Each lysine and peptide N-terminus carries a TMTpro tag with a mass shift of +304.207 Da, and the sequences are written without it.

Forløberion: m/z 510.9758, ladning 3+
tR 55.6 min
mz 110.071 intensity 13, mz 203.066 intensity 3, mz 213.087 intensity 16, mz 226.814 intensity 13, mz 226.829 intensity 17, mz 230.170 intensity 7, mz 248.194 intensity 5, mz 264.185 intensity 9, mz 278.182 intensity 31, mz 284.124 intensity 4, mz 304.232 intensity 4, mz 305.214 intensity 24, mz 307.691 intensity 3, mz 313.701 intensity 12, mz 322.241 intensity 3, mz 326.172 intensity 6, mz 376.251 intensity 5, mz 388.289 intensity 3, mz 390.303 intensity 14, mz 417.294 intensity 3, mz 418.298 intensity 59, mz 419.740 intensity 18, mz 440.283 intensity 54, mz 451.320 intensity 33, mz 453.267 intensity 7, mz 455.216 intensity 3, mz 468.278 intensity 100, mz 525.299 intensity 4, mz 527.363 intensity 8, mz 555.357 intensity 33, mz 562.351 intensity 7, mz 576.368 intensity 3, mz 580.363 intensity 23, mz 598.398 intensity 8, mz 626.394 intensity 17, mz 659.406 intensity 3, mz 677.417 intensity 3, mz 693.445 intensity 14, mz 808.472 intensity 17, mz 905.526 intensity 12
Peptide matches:
1. IHAPDLEK (very high)
Modified residues: only the fixed ones
Calculated mass: 1529.9063 Da
Bond coverage: 7 of 7
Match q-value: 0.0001
Organism: Bdellovibrio bacteriovorus
Precursor neutral mass: 1529.906 Da
Assignments:
mz,ion
451.320,y1 +K
580.363,y2 +E
693.445,y3 +L
808.472,y4 +D
905.526,y5 +P
453.267,y5(2+)
418.298,b1 +I
555.357,b2 +H
278.182,b2(2+)
626.394,b3 +A
313.701,b3(2+)
419.740,b5(2+) +PD
562.351,y2-H2O
390.303,a1
527.363,a2
598.398,a3
213.087,int. PD
284.124,int. APD
326.172,int. PDL
455.216,int. PDLE
110.071,immonium H
305.214,cleaved tag

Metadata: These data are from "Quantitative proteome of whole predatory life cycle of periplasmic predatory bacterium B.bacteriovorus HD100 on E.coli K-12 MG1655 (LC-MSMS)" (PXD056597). The sample was obtained from Bdellovibrio bacteriovorus HD100. Sample conditions: strain: HD100 and K-12 MG1655; material: cell pellet; genotype: wild type; medium: Ca/HEPES buffer. Proteolytic enzyme: trypsin. Source instrument: Orbitrap Fusion Lumos.